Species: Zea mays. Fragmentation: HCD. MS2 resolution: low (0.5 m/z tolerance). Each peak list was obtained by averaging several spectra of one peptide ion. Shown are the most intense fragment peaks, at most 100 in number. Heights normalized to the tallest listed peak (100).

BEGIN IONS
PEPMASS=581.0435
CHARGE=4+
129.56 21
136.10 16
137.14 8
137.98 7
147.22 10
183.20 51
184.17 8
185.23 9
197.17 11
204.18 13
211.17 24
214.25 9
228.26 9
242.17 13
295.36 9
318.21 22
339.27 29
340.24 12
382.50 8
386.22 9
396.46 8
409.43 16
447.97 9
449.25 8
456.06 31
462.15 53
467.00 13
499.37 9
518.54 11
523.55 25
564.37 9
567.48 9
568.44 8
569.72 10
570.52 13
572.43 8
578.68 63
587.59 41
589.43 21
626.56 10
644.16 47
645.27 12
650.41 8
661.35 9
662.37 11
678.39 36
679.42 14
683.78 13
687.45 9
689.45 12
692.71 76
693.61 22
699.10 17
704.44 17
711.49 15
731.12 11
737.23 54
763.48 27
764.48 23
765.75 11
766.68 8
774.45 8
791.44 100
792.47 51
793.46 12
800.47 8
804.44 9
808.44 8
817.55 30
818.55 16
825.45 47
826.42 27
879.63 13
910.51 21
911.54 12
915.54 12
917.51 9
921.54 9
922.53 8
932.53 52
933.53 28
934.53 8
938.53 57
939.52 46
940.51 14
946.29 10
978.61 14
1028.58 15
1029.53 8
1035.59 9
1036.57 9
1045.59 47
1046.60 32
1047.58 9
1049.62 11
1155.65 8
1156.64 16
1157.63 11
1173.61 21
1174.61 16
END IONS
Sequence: INDRYEFPLQLDLDRDNGK (near certain)
PTMs: none; Calculated monoisotopic mass: 2320.1448 Da; Share of listed intensity explained: 53%; Backbone bonds with an ion: 15 of 18; Stretches of unproven order: I1-N2, D3-R4, R15-D16
Assignments: 147.22 (y1 +K) | 204.18 (y2 +G) | 318.21 (y3 +N) | 589.43 (y5 +RD) | 295.36 (y5 2+) | 704.44 (y6 +D) | 817.55 (y7 +L) | 409.43 (y7 2+) | 932.53 (y8 +D) | 467.00 (y8 2+) | 1045.59 (y9 +L) | 523.55 (y9 2+) | 1173.61 (y10 +Q) | 587.59 (y10 2+) | 644.16 (y11 2+ +L) | 692.71 (y12 2+ +P) | 462.15 (y12 3+) | 228.26 (b2 +IN) | 499.37 (b4 +DR) | 662.37 (b5 +Y) | 791.44 (b6 +E) | 396.46 (b6 2+) | 938.53 (b7 +F) | 1035.59 (b8 +P) | 518.54 (b8 2+) | 572.43 (y5-NH3) | 915.54 (y8-NH3) | 1028.58 (y9-NH3) | 1155.65 (y10-H2O) | 1156.64 (y10-NH3) | 211.17 (b2-NH3) | 774.45 (b6-NH3) | 763.48 (a6) | 910.51 (a7) | 136.10 (imm. Y) | 792.47 (b6 isotope) | 818.55 (y7 isotope) | 933.53 (y8 isotope) | 1029.53 (y9-NH3 isotope) | 1046.60 (y9 isotope) | 1157.63 (y10-NH3 isotope) | 1174.61 (y10 isotope)